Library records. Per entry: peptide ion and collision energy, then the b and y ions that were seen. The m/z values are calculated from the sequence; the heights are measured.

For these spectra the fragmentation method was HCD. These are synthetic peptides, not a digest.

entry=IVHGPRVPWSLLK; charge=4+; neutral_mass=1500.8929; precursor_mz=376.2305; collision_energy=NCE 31
m/z          INTENSITY    ion
--------------------------------------
147.113      100          y_1
187.144      3            y_3++
213.160      18           b_2
230.660      2            y_4++
253.826      2            b_7+++
260.197      97           y_2
330.701      41           b_6++
348.203      3            b_9+++
350.219      30           b_3
373.281      38           y_3
380.235      39           b_7++
428.761      25           b_8++
430.587      22           y_11+++
460.313      88           y_4
463.610      3            y_12+++
521.801      3            b_9++
548.337      7            y_9++
565.317      12           b_10++
576.848      25           y_10++
645.378      8            y_11++
646.392      9            y_5
660.394      3            b_6
743.445      3            y_6
759.462      17           b_7
1129.626     3            b_10

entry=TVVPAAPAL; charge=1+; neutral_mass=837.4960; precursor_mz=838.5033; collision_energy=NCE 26
m/z          INTENSITY    ion
--------------------------------------
201.123      4            b_2
300.192      42           y_3
371.229      11           y_4
397.245      2            b_4
468.282      4            b_5
539.319      100          y_6
636.372      1            b_7
638.387      8            y_7
707.409      1            b_8

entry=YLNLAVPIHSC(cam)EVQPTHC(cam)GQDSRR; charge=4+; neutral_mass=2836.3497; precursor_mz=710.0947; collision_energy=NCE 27
m/z          INTENSITY    ion
--------------------------------------
175.119      4            y_1
277.155      28           b_2
391.198      28           b_3
418.252      4            y_3
504.282      5            b_4
575.319      4            b_5
607.278      6            y_10++
651.952      13           y_16+++
671.307      2            y_11++
689.646      2            y_17+++
720.842      3            y_12++
721.997      100          y_18+++
755.020      41           y_19+++
778.699      42           y_20+++
785.363      2            y_13++
816.394      23           y_21+++
854.408      44           y_22+++
865.378      4            y_14++
892.103      3            y_23+++
908.894      13           y_15++
911.961      2            b_16++
977.424      10           y_16++
1033.966     2            y_17++
1082.492     52           y_18++
1132.026     3            y_19++
1167.545     6            y_20++